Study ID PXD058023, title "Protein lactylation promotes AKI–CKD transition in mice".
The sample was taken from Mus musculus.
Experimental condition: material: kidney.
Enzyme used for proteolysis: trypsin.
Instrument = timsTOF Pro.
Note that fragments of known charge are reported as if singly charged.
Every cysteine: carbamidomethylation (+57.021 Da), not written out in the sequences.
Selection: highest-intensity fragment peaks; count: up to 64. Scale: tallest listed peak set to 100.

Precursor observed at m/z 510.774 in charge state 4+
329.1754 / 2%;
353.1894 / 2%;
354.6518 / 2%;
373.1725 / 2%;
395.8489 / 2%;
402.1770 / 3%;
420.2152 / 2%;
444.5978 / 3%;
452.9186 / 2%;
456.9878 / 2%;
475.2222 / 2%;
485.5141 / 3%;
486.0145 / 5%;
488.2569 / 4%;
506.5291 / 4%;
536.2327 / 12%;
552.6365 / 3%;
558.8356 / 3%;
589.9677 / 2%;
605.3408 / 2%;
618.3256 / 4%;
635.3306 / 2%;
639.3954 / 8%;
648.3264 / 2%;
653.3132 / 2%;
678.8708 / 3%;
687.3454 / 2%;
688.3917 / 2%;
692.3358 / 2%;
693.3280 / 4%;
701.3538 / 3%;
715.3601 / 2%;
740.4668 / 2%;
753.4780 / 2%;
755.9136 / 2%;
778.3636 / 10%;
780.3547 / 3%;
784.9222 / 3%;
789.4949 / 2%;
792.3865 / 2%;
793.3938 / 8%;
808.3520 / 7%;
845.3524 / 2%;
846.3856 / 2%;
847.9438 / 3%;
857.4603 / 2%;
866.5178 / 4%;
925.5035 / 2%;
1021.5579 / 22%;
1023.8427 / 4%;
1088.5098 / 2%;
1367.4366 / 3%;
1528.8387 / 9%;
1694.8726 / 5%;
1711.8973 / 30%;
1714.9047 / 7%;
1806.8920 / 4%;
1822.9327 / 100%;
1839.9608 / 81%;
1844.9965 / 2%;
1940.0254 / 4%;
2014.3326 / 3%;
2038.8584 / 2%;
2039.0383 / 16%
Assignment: TVQGSGHQEHINIHK(+86.04)LR (prob. 40%); else anything else (prob. 60%)
Precursor neutral mass: 2039.067 Da
Peak assignments:
329.1754 / 2% <b3>;
353.1894 / 2% <?>;
354.6518 / 2% <?>;
373.1725 / 2% <?>;
395.8489 / 2% <?>;
402.1770 / 3% <?>;
420.2152 / 2% <?>;
444.5978 / 3% <?>;
452.9186 / 2% <?>;
456.9878 / 2% <?>;
475.2222 / 2% <?>;
485.5141 / 3% <y16^4>;
486.0145 / 5% <?>;
488.2569 / 4% <?>;
506.5291 / 4% <?>;
536.2327 / 12% <?>;
552.6365 / 3% <?>;
558.8356 / 3% <y8^2>;
589.9677 / 2% <?>;
605.3408 / 2% <?>;
618.3256 / 4% <?>;
635.3306 / 2% <?>;
639.3954 / 8% <y4>;
648.3264 / 2% <?>;
653.3132 / 2% <?>;
678.8708 / 3% <y10-NH3^2>;
687.3454 / 2% <?>;
688.3917 / 2% <?>;
692.3358 / 2% <b13-H2O^2>;
693.3280 / 4% <?>;
701.3538 / 3% <b13^2>;
715.3601 / 2% <?>;
740.4668 / 2% <?>;
753.4780 / 2% <?>;
755.9136 / 2% <y11^2>;
778.3636 / 10% <?>;
780.3547 / 3% <?>;
784.9222 / 3% <?>;
789.4949 / 2% <?>;
792.3865 / 2% <?>;
793.3938 / 8% <?>;
808.3520 / 7% <?>;
845.3524 / 2% <?>;
846.3856 / 2% <?>;
847.9438 / 3% <y14-NH3^2>;
857.4603 / 2% <?>;
866.5178 / 4% <y6>;
925.5035 / 2% <?>;
1021.5579 / 22% <?>;
1023.8427 / 4% <?>;
1088.5098 / 2% <?>;
1367.4366 / 3% <?>;
1528.8387 / 9% <?>;
1694.8726 / 5% <y14-NH3>;
1711.8973 / 30% <y14>;
1714.9047 / 7% <?>;
1806.8920 / 4% <?>;
1822.9327 / 100% <y15-NH3>;
1839.9608 / 81% <y15>;
1844.9965 / 2% <?>;
1940.0254 / 4% <?>;
2014.3326 / 3% <?>;
2038.8584 / 2% <?>;
2039.0383 / 16% <?>